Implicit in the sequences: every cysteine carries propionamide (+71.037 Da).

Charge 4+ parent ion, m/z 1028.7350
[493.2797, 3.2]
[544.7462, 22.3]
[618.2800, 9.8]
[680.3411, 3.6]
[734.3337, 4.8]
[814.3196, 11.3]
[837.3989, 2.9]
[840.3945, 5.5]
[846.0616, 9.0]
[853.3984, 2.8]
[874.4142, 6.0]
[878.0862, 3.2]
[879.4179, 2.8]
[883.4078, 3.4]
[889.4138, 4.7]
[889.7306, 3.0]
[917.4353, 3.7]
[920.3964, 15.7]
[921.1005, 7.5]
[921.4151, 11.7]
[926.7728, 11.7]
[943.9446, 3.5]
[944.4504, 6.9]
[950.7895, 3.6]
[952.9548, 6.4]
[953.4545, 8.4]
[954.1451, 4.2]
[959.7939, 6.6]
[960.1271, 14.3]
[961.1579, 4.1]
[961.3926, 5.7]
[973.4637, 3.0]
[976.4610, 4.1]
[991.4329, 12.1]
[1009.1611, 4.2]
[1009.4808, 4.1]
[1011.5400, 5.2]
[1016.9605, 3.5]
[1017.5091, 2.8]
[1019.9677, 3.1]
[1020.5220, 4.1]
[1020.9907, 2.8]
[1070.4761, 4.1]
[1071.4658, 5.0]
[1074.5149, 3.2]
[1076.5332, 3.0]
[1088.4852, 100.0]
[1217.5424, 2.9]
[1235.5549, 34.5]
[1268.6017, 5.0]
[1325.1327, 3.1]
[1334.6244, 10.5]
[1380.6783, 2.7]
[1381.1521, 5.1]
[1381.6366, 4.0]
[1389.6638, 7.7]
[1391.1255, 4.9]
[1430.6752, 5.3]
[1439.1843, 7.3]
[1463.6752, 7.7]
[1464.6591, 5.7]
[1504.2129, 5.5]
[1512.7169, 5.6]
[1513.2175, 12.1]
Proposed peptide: EILHNTEKEQHTEDTVKDCVDIEVFPAGENTEDQK - 90%
Formula: C173H271N47O67S
Theoretical neutral mass: 4110.8964 Da
Precursor mass error: +3.5 ppm
Explained intensity: 72%
Backbone bonds with an ion: 12 of 34
Organism: Homo sapiens
Peak identities:
[493.2797, 3.2] [b4]
[544.7462, 22.3] [y10++]
[618.2800, 9.8] [y11++]
[680.3411, 3.6] [b11++]
[734.3337, 4.8] [y6]
[814.3196, 11.3] [unknown]
[837.3989, 2.9] [unknown]
[840.3945, 5.5] [unknown]
[846.0616, 9.0] [b21+++]
[853.3984, 2.8] [unknown]
[874.4142, 6.0] [unknown]
[878.0862, 3.2] [unknown]
[879.4179, 2.8] [unknown]
[883.4078, 3.4] [unknown]
[889.4138, 4.7] [unknown]
[889.7306, 3.0] [unknown]
[917.4353, 3.7] [unknown]
[920.3964, 15.7] [y8]
[921.1005, 7.5] [unknown]
[921.4151, 11.7] [unknown]
[926.7728, 11.7] [b23+++]
[943.9446, 3.5] [b16-H2O++]
[944.4504, 6.9] [b16-NH3++]
[950.7895, 3.6] [unknown]
[952.9548, 6.4] [b16++]
[953.4545, 8.4] [b16++ iso1]
[954.1451, 4.2] [unknown]
[959.7939, 6.6] [b24+++]
[960.1271, 14.3] [b24+++ iso1]
[961.1579, 4.1] [unknown]
[961.3926, 5.7] [unknown]
[973.4637, 3.0] [unknown]
[976.4610, 4.1] [unknown]
[991.4329, 12.1] [y9]
[1009.1611, 4.2] [unknown]
[1009.4808, 4.1] [unknown]
[1011.5400, 5.2] [unknown]
[1016.9605, 3.5] [unknown]
[1017.5091, 2.8] [unknown]
[1019.9677, 3.1] [unknown]
[1020.5220, 4.1] [unknown]
[1020.9907, 2.8] [unknown]
[1070.4761, 4.1] [y10-H2O]
[1071.4658, 5.0] [y10-NH3]
[1074.5149, 3.2] [b18++]
[1076.5332, 3.0] [b9-H2O]
[1088.4852, 100.0] [y10]
[1217.5424, 2.9] [y11-H2O]
[1235.5549, 34.5] [y11]
[1268.6017, 5.0] [b21++]
[1325.1327, 3.1] [b22++]
[1334.6244, 10.5] [y12]
[1380.6783, 2.7] [unknown]
[1381.1521, 5.1] [b23-NH3++]
[1381.6366, 4.0] [unknown]
[1389.6638, 7.7] [b23++]
[1391.1255, 4.9] [unknown]
[1430.6752, 5.3] [b24-NH3++]
[1439.1843, 7.3] [b24++]
[1463.6752, 7.7] [y13]
[1464.6591, 5.7] [unknown]
[1504.2129, 5.5] [b25-NH3++]
[1512.7169, 5.6] [b25++]
[1513.2175, 12.1] [b25++ iso1]

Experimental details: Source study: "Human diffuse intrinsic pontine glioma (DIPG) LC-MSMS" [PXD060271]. Sample: Homo sapiens. Whole cell lysates pulled down with anti-Flag affinity gel; eluates run on SDS-PAGE, Coomassie-stained, all bands excised and in-gel digested; LC-MS/MS on Q Exactive HF; proteins searched against human UniProt at 1% FDR. Protease for the digest: trypsin. MS/MS on Q Exactive HF, fragmentation by HCD.